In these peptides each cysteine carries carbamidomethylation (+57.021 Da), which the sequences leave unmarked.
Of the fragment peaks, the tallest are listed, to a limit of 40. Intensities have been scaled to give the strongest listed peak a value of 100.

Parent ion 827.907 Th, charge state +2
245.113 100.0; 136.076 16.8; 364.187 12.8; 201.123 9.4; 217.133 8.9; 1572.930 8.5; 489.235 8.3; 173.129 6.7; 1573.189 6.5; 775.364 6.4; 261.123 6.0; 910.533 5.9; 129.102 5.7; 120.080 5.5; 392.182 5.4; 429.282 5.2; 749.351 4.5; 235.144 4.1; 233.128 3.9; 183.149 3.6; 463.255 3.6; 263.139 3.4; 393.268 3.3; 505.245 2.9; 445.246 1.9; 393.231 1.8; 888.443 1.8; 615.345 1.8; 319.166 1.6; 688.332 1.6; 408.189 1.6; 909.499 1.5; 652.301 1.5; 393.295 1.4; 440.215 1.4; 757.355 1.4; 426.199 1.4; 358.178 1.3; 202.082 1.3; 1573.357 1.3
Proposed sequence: SIYVEGGSLPYPFPE
Assignment confidence: 0.99
Modifications: none | Backbone bonds with an ion: 8 of 14 | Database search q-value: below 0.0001 | Organism: Schistosoma mansoni | Order not fixed by the main ion series: S1-I2, E5-L9, P14-E15
Peak annotations:
245.113 100.0 y2; 136.076 16.8 imm(Y); 364.187 12.8 b3; 201.123 9.4 b2; 217.133 8.9 n/a; 1572.930 8.5 n/a; 489.235 8.3 y4; 173.129 6.7 a2; 1573.189 6.5 n/a; 775.364 6.4 b8-H2O; 261.123 6.0 internal PY; 910.533 5.9 n/a; 129.102 5.7 n/a; 120.080 5.5 imm(F); 392.182 5.4 y3; 429.282 5.2 n/a; 749.351 4.5 y6; 235.144 4.1 internal YV-CO; 233.128 3.9 internal PY-CO; 183.149 3.6 n/a; 463.255 3.6 b4; 263.139 3.4 internal YV; 393.268 3.3 n/a; 505.245 2.9 internal PYPF; 445.246 1.9 b4-H2O; 393.231 1.8 n/a; 888.443 1.8 b9-H2O; 615.345 1.8 n/a; 319.166 1.6 n/a; 688.332 1.6 b7-H2O; 408.189 1.6 internal YPF; 909.499 1.5 n/a; 652.301 1.5 y5; 393.295 1.4 n/a; 440.215 1.4 n/a; 757.355 1.4 n/a; 426.199 1.4 n/a; 358.178 1.3 internal PYP; 202.082 1.3 internal GGS; 1573.357 1.3 n/a

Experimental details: organism=Schistosoma mansoni. Recorded for this sample: material: esophageal fragment; time: adult, 45 days after mouse infection. Digest: trypsin.